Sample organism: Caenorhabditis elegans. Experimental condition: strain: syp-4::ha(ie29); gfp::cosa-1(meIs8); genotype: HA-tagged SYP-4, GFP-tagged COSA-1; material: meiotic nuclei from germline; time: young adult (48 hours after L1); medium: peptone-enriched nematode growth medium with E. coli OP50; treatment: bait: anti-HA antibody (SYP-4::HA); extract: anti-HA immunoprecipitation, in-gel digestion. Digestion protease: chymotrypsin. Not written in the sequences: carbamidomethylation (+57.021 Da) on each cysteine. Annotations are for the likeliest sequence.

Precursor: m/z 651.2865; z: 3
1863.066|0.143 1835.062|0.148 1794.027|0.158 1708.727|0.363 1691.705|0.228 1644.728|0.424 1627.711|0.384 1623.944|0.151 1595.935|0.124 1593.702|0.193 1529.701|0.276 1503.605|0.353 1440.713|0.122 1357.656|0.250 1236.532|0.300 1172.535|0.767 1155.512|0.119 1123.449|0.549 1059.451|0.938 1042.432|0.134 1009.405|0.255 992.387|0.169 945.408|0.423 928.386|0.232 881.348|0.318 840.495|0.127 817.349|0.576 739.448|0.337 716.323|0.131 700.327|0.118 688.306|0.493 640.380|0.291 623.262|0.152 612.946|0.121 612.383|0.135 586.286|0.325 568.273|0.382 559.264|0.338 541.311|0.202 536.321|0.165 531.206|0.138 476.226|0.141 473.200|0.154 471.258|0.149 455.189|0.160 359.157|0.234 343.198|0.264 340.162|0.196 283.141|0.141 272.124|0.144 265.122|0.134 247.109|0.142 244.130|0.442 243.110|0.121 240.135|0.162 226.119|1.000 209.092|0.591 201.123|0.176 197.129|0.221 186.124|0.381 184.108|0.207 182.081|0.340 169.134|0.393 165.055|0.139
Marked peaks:
- y3, 476.226
- y4, 623.262
- y6, 881.348
- y7, 1009.405
- y8, 1123.449
- y9, 1236.532
- y13, 1593.702
- y14, 1708.727
- y15^3, 612.946
- b2, 244.130
- b3, 359.157
- b5, 531.206
- b7, 716.323
- y4-CH4SO, 559.264
- y5-CH4SO, 688.306
- y6-CH4SO, 817.349
- y7-CH4SO, 945.408
- y7-NH3, 992.387
- y8-CH4SO, 1059.451
- y9-CH4SO, 1172.535
- y11-CH4SO, 1357.656
- y13-CH4SO, 1529.701
- y14-CH4SO, 1644.728
- y14-NH3, 1691.705
- b2-H2O, 226.119
Interpretation: DKDGDGKLNQEEM(ox)RDW
How sure: 99%
Close rivals: none found
Elemental formula: C79H122N24O32S
Matched intensity: 52%
Bonds covered: 10 of 15
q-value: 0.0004
Source protein: Reticulocalbin-3 (calu-1, G5EBH7)
Location: 239-254
Species: Caenorhabditis elegans
Observed mass: 1950.838 Da
Peptide ends: one end was not made by the enzyme
Order not fixed by the main ion series: G4-D5, G6-K7, R14-W16